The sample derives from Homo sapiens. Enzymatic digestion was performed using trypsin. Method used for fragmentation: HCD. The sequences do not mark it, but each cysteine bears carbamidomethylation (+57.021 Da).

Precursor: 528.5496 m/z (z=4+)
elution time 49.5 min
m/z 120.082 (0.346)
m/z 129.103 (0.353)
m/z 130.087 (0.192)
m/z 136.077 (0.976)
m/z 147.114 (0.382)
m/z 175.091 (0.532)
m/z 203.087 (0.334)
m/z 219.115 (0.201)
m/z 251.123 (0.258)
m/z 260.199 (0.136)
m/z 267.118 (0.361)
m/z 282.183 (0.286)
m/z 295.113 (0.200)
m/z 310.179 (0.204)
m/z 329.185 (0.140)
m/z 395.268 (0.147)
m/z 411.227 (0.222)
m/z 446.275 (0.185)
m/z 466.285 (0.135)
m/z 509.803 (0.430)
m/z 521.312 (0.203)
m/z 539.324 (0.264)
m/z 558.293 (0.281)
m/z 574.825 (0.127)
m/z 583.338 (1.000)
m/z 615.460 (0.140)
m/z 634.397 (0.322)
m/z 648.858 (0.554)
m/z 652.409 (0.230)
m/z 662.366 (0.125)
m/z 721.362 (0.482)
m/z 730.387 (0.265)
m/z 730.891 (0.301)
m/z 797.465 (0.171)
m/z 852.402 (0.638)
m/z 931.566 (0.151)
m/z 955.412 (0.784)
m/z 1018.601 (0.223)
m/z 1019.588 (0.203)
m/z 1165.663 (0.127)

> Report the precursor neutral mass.
2110.169 Da, the result of (m/z minus 1.00728) times 4.

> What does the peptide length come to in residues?
18 amino acid residues.

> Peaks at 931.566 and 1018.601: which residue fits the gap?
Gap: 87.035 | Match: serine (S) | Residue mass: 87.032

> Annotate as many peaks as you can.
147.11 (y1 +K), 615.46 (y5), 282.18 (y7+++ +ND), 931.57 (y8 +S), 466.29 (y8++), 1018.60 (y9 +S), 509.80 (y9++), 1165.66 (y10 +F), 583.34 (y10++), 648.86 (y11++ +M), 730.39 (y12++ +Y), 539.32 (b5), 652.41 (b6 +L), 129.10 (y1-H2O), 130.09 (y1-NH3), 574.83 (y10-NH3++), 521.31 (b5-H2O), 634.40 (b6-H2O), 797.47 (b7-H2O), 267.12 (internal YM-CO), 295.11 (internal YM), 395.27 (internal PLAL), 120.08 (Imm-F), 136.08 (Imm-Y), 730.89 (y12++ isotope)

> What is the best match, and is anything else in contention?
EKPLALYMFSSNDKVIKK (0.98)

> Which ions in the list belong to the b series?
b5 and b6.

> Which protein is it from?
Aldehyde dehydrogenase, dimeric NADP-preferring (ALDH3A1, P30838), residues 359 to 376.

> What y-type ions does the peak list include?
y1, y5, y7, y8, y9, y10, y11 and y12.

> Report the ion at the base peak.
m/z 583.338 is assigned as y10++, that is, the last 10 residues (FSSNDKVIKK), charge 2+.